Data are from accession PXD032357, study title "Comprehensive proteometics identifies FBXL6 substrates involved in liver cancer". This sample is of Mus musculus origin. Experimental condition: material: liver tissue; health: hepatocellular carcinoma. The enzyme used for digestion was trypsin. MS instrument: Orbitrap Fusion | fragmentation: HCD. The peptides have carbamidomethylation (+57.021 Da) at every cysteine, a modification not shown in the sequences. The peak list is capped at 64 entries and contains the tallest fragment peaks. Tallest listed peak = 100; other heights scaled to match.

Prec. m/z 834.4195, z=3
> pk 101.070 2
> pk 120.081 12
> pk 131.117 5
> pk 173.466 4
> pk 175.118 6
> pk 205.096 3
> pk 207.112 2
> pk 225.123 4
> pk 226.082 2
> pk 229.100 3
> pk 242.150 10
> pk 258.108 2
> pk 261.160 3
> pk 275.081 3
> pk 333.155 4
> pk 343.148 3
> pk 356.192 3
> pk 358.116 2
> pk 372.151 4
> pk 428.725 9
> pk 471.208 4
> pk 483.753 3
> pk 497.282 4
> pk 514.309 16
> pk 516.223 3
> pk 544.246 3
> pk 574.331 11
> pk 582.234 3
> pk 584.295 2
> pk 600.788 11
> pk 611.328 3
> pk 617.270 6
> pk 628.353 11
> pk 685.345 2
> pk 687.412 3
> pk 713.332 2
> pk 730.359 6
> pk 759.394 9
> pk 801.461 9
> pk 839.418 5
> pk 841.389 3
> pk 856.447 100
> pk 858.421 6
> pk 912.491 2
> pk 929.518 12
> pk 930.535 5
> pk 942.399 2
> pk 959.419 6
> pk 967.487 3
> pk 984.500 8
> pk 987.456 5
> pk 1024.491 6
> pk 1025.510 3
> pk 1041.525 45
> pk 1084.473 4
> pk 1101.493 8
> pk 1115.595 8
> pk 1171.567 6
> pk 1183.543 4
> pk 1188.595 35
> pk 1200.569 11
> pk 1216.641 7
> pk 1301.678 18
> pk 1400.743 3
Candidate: IQNCTLQENVLFGQPMNPK(+114.04)R (0.99)
Modified residues: a diglycine remnant of ubiquitin on K19
Theoretical neutral mass: 2500.2315 Da
Mass error: +2.1 ppm
Precursor neutral mass: 2500.237 Da
Order not shown by the fragments: I1-Q2, P18-K19
Peaks accounted for: 101.070 = Imm-Q, 120.081 = Imm-F, 175.118 = y1, 205.096 = internal-FG, 225.123 = b2-NH3, 229.100 = internal-PM, 242.150 = b2, 258.108 = internal-QE, 261.160 = internal-LF, 275.081 = internal-NC, 333.155 = internal-FGQ, 356.192 = b3, 372.151 = internal-QEN, 428.725 = y6 2+, 497.282 = y3-NH3, 514.309 = y3, 516.223 = b4, 611.328 = y4-NH3, 617.270 = b5, 628.353 = y4, 713.332 = b6-NH3, 730.359 = b6, 759.394 = y5, 839.418 = y6-NH3, 841.389 = b7-NH3, 856.447 = y6, 858.421 = b7, 967.487 = y7-NH3, 984.500 = y7, 987.456 = b8, 1024.491 = y8-NH3, 1041.525 = y8, 1084.473 = b9-NH3, 1101.493 = b9, 1171.567 = y9-NH3, 1183.543 = b10-NH3, 1188.595 = y9, 1200.569 = b10, 1301.678 = y10, 1400.743 = y11